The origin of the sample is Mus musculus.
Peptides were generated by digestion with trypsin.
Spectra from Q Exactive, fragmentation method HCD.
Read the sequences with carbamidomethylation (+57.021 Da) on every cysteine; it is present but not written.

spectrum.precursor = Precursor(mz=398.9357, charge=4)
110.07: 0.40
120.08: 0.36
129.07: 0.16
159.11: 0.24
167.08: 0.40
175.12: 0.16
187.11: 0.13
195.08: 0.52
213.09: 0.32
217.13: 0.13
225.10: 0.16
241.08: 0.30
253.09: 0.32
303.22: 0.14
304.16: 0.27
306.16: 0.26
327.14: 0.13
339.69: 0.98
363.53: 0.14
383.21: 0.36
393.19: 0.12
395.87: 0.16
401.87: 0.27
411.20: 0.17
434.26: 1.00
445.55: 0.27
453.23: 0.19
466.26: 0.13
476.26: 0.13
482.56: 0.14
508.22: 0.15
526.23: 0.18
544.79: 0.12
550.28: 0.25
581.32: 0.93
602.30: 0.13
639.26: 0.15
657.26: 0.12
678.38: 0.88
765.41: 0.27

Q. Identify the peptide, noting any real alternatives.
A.
1) EEMDHSVSPFMRK	0.99

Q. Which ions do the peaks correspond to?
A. 110.07 imm(H); 120.08 imm(F); 159.11 SV-28 internal; 187.11 SV internal; 225.10 HS internal; 241.08 b2-18; 253.09 DH internal; 303.22 y2; 339.69 y5^2; 363.53 y9^3; 383.21 y6^2; 401.87 y10^3; 411.20 HSVS internal; 434.26 y3; 445.55 y11^3; 476.26 y8^2; 544.79 y9^2; 581.32 y4; 602.30 y10^2; 678.38 y5; 765.41 y6

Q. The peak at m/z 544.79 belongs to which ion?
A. m/z 544.79 is y9^2: the last 9 residues (HSVSPFMRK), charge 2+.

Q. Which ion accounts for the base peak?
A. The ion y3 accounts for m/z 434.26: the last 3 residues (MRK), charge 1+.

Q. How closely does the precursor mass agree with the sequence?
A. m/z calculated: 398.9354. Resulting error: +0.9 ppm.